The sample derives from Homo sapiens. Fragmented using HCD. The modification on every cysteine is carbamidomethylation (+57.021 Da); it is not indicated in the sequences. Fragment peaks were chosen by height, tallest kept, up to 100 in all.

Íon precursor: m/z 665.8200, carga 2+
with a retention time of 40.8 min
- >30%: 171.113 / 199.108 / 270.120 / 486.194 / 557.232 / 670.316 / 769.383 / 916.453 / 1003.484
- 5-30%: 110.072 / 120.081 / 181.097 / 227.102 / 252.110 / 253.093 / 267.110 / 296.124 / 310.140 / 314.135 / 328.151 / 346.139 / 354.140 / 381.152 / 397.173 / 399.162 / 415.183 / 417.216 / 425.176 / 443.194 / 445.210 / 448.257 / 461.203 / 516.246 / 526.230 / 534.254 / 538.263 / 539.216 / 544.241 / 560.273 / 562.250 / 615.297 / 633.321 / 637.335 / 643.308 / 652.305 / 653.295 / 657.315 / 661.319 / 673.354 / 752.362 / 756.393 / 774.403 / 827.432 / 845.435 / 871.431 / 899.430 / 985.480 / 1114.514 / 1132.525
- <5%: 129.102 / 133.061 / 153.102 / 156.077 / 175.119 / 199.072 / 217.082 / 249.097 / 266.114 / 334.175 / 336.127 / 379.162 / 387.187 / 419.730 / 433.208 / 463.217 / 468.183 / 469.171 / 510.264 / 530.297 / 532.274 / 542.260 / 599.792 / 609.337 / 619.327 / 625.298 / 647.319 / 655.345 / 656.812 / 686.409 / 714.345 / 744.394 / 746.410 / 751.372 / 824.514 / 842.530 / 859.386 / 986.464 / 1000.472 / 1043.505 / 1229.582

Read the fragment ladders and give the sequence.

At charge 2+, a precursor m/z of 665.8200 gives a neutral mass of 1329.625 Da.

y ladder, read from the C-terminal end, beginning with water plus a proton (19.018):
y1 133.061: +114.043 = N
y2 270.120: +137.059 = H
y3 399.162: +129.042 = E
y4 486.194: +87.032 = S
y5 557.232: +71.038 = A
y6 670.316: +113.084 = L/I
y7 769.383: +99.067 = V
y8 916.453: +147.070 = F
y9 1003.484: +87.031 = S
y10 1132.525: +129.041 = E
y11 1229.582: +97.057 = P
Last y -> MH+ (whole peptide): 101.05 = T

b series | from N-terminus | start H+ (1.007):
b2 199.108: +198.101 = possibly P + T
b3 328.151: +129.043 = E
b4 415.183: +87.032 = S
b5 562.250: +147.067 = F
b6 661.319: +99.069 = V
b7 774.403: +113.084 = L/I
b8 845.435: +71.032 = A

The peptide assignment is TPESFVLASEHN, for which the calculated mass is 1329.620 Da. Caveat: nothing in these steps tells L from I.

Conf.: very strong
Fragment ions: y6 670.316, y5 557.232, y7 769.383, y4 486.194, y9 1003.484, b2 199.108, y2 270.120, y8 916.453, a2 171.113, b5-H2O 544.241, internal-PE 227.102, b3 328.151, y10 1132.525, imm(H) 110.072, b6 661.319, b4 415.183, b4-H2O 397.173, b6-H2O 643.308, b5 562.250, b3-H2O 310.140, b7-H2O 756.393, internal-PES 314.135, a5 534.254, internal-PES-H2O 296.124, b7 774.403, y11^2 615.297, a6 633.321, b8-H2O 827.432, internal-PESFV 560.273, y3 399.162, y10-H2O 1114.514, y6-NH3 653.295, imm(F) 120.081, y2-H2O 252.110, b8 845.435, internal-PESF 461.203, y5-H2O 539.216, internal-ASEH 425.176, internal-PESFVL 673.354, internal-SEH 354.140, y6-H2O 652.305, b2-H2O 181.097, y7-NH3 752.362, precursor-H2O^2+i 657.315, y9-H2O 985.480, y2-NH3 253.093, internal-EH 267.110, y8-NH3 899.430, y3-H2O 381.152, b10-H2O 1043.505, y4-H2O 468.183, y9-NH3 986.464, precursor-H2O^2 656.812, internal-ES 217.082, y4-NH3 469.171, b11^2 599.792, internal-EH-H2O 249.097, internal-ES-H2O 199.072, y7-H2O 751.372, y1 133.061, internal-ESFV 463.217, a4 387.187, internal-SFV 334.175, y11 1229.582, internal-SEH-H2O 336.127, a7 746.410